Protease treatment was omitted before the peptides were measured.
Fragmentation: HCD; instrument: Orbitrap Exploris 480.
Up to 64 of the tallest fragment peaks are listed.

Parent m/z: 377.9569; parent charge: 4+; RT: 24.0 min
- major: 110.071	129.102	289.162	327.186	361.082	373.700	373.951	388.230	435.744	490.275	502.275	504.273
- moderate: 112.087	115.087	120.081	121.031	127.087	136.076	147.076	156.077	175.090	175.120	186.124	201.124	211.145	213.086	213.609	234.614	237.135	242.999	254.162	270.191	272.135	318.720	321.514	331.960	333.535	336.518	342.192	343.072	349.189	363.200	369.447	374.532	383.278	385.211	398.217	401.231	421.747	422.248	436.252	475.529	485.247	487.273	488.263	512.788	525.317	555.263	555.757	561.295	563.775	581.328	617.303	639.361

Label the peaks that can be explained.
175.12 y1
289.16 y2
388.23 y3
502.28 y4
563.78 y9^2+
270.19 b2
383.28 b3
318.72 b5^2+
435.74 b7^2+
504.27 b8^2+
336.52 b8^3+
561.30 b9^2+
374.53 b9^3+
272.14 y2-NH3
485.25 y4-NH3
555.26 y9-NH3^2+
127.09 b2-NH3^2+
373.70 p-NH3^4+
211.15 internal IP
254.16 internal PR
110.07 Imm-H
112.09 Imm-R-NH3
373.95 p-NH3^4+ isotope

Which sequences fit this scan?
RLIPRMCHNVNR
ID confidence: 99%
Alternatives: none found

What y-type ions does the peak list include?
y1, y2, y3, y4 and y9.

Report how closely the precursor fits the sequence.
The theoretical value, m/z 377.9567, yields a relative error of +0.6 ppm.

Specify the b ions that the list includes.
b2, b3, b5, b7, b8 and b9.

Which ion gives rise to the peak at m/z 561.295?
m/z 561.295 is assigned as b9^2+, that is, the first 9 residues (RLIPRMCHN), charge 2+.